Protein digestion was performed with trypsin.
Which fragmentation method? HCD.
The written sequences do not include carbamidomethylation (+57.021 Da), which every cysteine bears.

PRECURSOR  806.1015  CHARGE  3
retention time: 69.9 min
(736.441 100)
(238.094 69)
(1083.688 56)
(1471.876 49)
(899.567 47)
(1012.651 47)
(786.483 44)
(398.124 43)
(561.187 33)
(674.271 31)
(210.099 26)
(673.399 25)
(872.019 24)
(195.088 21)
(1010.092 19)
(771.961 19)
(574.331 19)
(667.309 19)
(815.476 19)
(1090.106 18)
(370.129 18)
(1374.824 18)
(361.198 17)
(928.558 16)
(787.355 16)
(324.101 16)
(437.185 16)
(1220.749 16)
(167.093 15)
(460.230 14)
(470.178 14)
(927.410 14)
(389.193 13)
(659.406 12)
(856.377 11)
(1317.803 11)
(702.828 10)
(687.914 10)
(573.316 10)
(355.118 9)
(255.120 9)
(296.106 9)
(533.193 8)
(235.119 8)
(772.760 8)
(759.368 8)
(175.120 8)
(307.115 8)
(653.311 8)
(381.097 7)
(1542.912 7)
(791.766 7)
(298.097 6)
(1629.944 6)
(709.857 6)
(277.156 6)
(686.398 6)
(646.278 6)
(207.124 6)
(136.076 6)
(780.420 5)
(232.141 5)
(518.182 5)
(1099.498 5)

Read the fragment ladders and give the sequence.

A neutral mass of 2415.283 Da follows from the precursor at m/z 806.1015 with charge 3+.

y ions read from the C-terminal end; the starting point is water plus a proton (19.018):
y1 175.120: +156.102 = R
y2 232.141: +57.021 = G
y 574.331: +342.190 = a gap, perhaps R + W
y 673.399: +99.068 = V
y 786.483: +113.084 = L/I
y 899.567: +113.084 = L/I
y 1012.651: +113.084 = L/I
y 1083.688: +71.037 = A
y 1220.749: +137.061 = H
y 1317.803: +97.054 = P
y 1374.824: +57.021 = G
y 1471.876: +97.052 = P
y 1542.912: +71.036 = A
y 1629.944: +87.032 = S
Remaining mass between the last y ion and MH+: 786.35 = a stretch that the mass alone does not identify

b ladder (N-terminus first), start = proton (1.007):
b 238.094: +237.087 = a stretch that the mass alone does not identify
b 398.124: +160.030 = C(+57.02)
b 561.187: +163.063 = Y
b 674.271: +113.084 = L/I
b 787.355: +113.084 = L/I
b 1099.498: +312.143 = a stretch that the mass alone does not identify

Combined: {237.087}CYLLSAPGPHALLLV{342.190}GR. These steps give only the mass of each gap. Each L may be isoleucine.

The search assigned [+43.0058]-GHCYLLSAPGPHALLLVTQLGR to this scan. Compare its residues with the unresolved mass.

Gap 237.087 -> [+43.0058]-GH (237.086)
Gap 342.190 -> TQL (342.190)
Peptide mass: 2415.285 Da (calculated).

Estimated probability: 0.99
Assignments: 175.120 -> y1; 232.141 -> y2; 574.331 -> y5; 673.399 -> y6; 786.483 -> y7; 899.567 -> y8; 1012.651 -> y9; 1083.688 -> y10; 1220.749 -> y11; 1317.803 -> y12; 659.406 -> y12 2+; 1374.824 -> y13; 687.914 -> y13 2+; 1471.876 -> y14; 736.441 -> y14 2+; 1542.912 -> y15; 771.961 -> y15 2+; 1629.944 -> y16; 815.476 -> y16 2+; 872.019 -> y17 2+; 928.558 -> y18 2+; 1010.092 -> y19 2+; 1090.106 -> y20 2+; 772.760 -> y21 3+; 238.094 -> b2; 398.124 -> b3; 561.187 -> b4; 674.271 -> b5; 787.355 -> b6; 1099.498 -> b10; 667.309 -> b12 2+; 702.828 -> b13 2+; 759.368 -> b14 2+; 856.377 -> b7-H2O; 927.410 -> b8-H2O; 210.099 -> a2; 370.129 -> a3; 533.193 -> a4; 646.278 -> a5; 207.124 -> internal PH-CO; 235.119 -> internal PH; 277.156 -> internal YL; 296.106 -> internal CY-CO; 298.097 -> internal HC; 324.101 -> internal CY; 389.193 -> internal PGPH; 437.185 -> internal CYL; 460.230 -> internal PGPHA; 573.316 -> internal PGPHAL; 136.076 -> immonium Y